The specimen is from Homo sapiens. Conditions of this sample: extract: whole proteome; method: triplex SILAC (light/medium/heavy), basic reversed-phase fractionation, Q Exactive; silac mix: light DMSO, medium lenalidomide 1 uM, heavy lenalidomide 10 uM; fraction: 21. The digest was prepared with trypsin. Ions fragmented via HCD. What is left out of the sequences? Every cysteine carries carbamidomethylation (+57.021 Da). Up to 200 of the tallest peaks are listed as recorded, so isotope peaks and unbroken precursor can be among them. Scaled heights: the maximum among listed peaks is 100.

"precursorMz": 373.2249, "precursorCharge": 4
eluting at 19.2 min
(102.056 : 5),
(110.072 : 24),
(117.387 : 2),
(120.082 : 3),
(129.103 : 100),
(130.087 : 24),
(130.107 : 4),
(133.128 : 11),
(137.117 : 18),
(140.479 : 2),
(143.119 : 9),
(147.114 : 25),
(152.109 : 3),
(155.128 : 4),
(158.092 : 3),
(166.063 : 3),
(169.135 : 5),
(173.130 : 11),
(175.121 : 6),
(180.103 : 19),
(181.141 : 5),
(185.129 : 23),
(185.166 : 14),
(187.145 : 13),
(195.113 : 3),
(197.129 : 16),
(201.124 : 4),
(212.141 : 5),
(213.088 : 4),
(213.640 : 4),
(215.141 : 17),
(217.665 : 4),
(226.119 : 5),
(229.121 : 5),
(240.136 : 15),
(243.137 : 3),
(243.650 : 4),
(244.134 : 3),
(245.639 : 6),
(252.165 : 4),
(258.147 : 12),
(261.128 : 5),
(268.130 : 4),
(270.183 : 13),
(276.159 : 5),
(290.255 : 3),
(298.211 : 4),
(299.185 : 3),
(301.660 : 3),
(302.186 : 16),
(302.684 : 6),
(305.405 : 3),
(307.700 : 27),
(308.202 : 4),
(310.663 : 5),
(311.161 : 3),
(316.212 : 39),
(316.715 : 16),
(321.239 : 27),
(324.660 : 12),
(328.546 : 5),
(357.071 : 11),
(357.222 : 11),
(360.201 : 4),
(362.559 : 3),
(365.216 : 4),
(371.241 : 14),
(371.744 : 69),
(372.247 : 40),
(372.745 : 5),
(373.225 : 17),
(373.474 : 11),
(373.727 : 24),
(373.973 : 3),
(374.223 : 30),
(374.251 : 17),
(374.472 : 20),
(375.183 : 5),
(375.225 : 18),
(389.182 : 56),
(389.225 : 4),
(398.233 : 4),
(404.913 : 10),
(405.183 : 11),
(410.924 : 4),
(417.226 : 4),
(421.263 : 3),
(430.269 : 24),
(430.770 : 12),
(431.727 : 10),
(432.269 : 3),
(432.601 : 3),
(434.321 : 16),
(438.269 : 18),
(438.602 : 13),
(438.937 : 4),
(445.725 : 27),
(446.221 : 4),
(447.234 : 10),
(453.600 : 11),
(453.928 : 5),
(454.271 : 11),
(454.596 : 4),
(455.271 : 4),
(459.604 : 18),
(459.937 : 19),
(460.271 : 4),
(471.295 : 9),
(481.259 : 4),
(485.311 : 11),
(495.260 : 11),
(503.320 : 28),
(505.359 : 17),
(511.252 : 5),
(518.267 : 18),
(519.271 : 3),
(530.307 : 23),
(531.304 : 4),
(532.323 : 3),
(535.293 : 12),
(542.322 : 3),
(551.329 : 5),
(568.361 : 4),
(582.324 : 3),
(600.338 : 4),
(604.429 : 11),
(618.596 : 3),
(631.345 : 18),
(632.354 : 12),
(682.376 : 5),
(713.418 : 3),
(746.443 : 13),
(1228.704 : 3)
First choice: LM[Oxidation]KEILDKKVEK (very strong, 99%)
Mods: oxidation on M2
Chemical formula: C66H120N16O20S
Theoretical neutral mass: 1488.8586 Da
Precursor error: +8.0 ppm
Share of listed intensity explained: 37%
Observed mass: 1488.870 Da
Order taken from the database: K9-V10
Annotation:
102.056	imm E
129.103	y1-H2O
130.087	y1-NH3
130.107	y1-H2O isotope
147.114	y1
195.113	b3(2+)
197.129	b2-CH4SO
243.650	y4-NH3(2+)
252.165	y4(2+)
258.147	y2-H2O
261.128	b2
276.159	y2
307.700	y5-NH3(2+)
308.202	y5-NH3(2+) isotope
316.212	y5(2+)
316.715	y5(2+) isotope
357.222	y3-H2O
365.216	y6-NH3(2+)
373.225	prec(4+)
373.474	prec(4+) isotope
389.225	b3
405.183	int M[Oxidation]KE
421.263	y7-H2O(2+)
430.269	y7(2+)
430.770	y7(2+) isotope
454.271	b4-CH4SO
455.271	b4-CH4SO isotope
459.604	y11(3+)
459.937	y11(3+) isotope
460.271	y11(3+) 2nd isotope
471.295	int DKKV
485.311	y4-H2O
503.320	y4
518.267	b4
519.271	b4 isotope
542.322	y9-H2O(2+)
551.329	y9(2+)
631.345	b5
632.354	b5 isotope
746.443	y6